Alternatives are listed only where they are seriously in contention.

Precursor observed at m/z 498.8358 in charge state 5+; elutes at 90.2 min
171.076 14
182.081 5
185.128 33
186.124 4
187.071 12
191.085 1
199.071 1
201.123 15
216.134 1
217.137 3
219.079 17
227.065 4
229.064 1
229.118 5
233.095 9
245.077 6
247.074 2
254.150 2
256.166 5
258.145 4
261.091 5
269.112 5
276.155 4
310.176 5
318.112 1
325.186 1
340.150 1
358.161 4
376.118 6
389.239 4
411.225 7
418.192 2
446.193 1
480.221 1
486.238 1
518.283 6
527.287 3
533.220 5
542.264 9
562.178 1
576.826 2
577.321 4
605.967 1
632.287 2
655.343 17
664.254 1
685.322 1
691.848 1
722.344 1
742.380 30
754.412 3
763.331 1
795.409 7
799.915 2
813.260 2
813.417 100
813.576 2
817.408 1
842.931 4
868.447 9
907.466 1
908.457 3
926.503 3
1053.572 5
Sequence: ADMEDLMSSKDDVGKNVHELEK
Confidence: confident
Mods: none
Calculated monoisotopic mass: 2489.1414 Da
Mass error: +0.5 ppm
Intensity explained: 20%
Backbone bonds with an ion: 14 of 21
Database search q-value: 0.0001
Protein: Myosin-10 (Myh10, Q61879)
Location: 1511-1532
Residues the ladder does not order: A1-D2, E4-D5, S8-K10, G14-K15, E21-K22
Peak identities:
171.076 14 ?
182.081 5 ?
185.128 33 ?
186.124 4 ?
187.071 12 b2
191.085 1 ?
199.071 1 ?
201.123 15 ?
216.134 1 ?
217.137 3 ?
219.079 17 ?
227.065 4 ?
229.064 1 ?
229.118 5 ?
233.095 9 ?
245.077 6 ?
247.074 2 ?
254.150 2 ?
256.166 5 ?
258.145 4 y2-H2O
261.091 5 ?
269.112 5 ?
276.155 4 y2
310.176 5 ?
318.112 1 b3
325.186 1 ?
340.150 1 ?
358.161 4 ?
376.118 6 ?
389.239 4 y3
411.225 7 ?
418.192 2 ?
446.193 1 ?
480.221 1 ?
486.238 1 ?
518.283 6 y4
527.287 3 y9(2+)
533.220 5 ?
542.264 9 ?
562.178 1 b5
576.826 2 y10(2+)
577.321 4 ?
605.967 1 y16(3+)
632.287 2 ?
655.343 17 y5
664.254 1 ?
685.322 1 ?
691.848 1 y12(2+)
722.344 1 ?
742.380 30 ?
754.412 3 y6
763.331 1 ?
795.409 7 ?
799.915 2 ?
813.260 2 ?
813.417 100 ?
813.576 2 ?
817.408 1 ?
842.931 4 y15(2+)
868.447 9 y7
907.466 1 ?
908.457 3 y16(2+)
926.503 3 ?
1053.572 5 y9

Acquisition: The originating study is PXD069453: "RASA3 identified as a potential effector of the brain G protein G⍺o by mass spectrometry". Sampled organism(s): Mus musculus. Recorded for this sample: material: whole brain lysate immunoprecipitate; treatment: control IgG IP; extract: gel plug in-gel tryptic digest. Proteins were proteolysed with trypsin. Instrument: Q Exactive Plus; fragmentation: HCD.